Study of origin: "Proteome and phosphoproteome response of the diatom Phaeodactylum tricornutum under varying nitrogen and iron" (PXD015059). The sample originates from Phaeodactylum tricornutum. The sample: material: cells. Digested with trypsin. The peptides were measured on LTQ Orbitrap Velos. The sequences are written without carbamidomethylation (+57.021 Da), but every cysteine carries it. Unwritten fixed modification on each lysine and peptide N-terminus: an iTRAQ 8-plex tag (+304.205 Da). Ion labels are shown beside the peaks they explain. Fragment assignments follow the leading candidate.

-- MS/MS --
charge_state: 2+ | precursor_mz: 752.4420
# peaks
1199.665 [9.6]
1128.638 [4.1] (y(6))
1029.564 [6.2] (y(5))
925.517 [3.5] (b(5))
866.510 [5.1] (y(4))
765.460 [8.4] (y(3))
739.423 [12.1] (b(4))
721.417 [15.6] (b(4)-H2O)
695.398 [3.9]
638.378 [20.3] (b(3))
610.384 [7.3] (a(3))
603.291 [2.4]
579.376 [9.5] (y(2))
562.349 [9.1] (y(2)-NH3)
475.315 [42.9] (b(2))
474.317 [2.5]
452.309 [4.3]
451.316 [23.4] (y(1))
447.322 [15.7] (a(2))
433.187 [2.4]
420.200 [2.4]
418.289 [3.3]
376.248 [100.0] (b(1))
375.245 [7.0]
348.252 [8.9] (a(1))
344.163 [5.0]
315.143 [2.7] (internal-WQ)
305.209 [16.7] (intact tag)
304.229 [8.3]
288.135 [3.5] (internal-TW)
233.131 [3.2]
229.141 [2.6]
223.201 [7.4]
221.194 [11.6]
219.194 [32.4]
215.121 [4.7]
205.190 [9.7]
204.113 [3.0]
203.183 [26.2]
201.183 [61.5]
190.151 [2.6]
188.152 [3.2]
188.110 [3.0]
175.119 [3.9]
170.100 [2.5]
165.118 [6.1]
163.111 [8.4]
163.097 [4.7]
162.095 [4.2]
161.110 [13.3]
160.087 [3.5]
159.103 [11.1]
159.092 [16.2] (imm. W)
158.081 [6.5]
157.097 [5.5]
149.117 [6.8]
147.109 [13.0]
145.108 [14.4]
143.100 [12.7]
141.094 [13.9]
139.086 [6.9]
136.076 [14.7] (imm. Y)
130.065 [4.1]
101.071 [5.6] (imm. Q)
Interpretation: AVYTWQK, probability 0.99
Modified residues: only the fixed ones | Calculated mass: 1502.8707 Da | Share of listed intensity explained: 49% | Bonds covered: 6 of 6 | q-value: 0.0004 | From protein: Uncharacterized protein (PTTT1_LOCUS31788, A0A8J9S9N1) | Residues: 14-20 | Species: Phaeodactylum tricornutum | Residues the ladder does not order: none